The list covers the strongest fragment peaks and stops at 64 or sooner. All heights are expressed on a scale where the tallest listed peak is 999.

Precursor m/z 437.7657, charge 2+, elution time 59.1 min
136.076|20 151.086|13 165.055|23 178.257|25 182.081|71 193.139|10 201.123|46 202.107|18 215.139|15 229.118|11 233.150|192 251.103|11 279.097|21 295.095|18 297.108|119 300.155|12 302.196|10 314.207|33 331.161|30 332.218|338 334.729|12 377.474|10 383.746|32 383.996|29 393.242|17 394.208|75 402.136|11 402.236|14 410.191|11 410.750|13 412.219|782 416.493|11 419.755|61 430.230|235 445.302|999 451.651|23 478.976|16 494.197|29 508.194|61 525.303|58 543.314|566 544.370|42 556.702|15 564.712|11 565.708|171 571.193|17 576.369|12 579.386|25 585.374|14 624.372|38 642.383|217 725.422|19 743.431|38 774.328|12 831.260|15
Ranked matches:
1. GTATVLVTL (prob. 0.99)
PTMs: none
Matched intensity: 77%
Bond coverage: 5 of 8
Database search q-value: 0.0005
Source protein: Cadherin-5 (CDH5, P33151)
Precursor neutral mass: 873.517 Da
Residues the ladder does not order: G1-T4
Peak assignments:
y2 233.150
y3 332.218
y4 445.302
y5 544.370
b4 331.161
b5 430.230
b6 543.314
b7 642.383
b8 743.431
y2-H2O 215.139
y3-H2O 314.207
b5-H2O 412.219
b6-H2O 525.303
b7-H2O 624.372
b8-H2O 725.422
a5 402.236
TV internal 201.123

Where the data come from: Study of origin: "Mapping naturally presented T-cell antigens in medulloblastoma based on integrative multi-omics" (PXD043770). The sample was sourced from Homo sapiens. Sample details: material: brain tumor tissue; clinical group: medulloblastoma; extract: HLA class I immunoprecipitation (W6/32). Protease: none. Precursors were fragmented using CID; instrument: Orbitrap Fusion Lumos.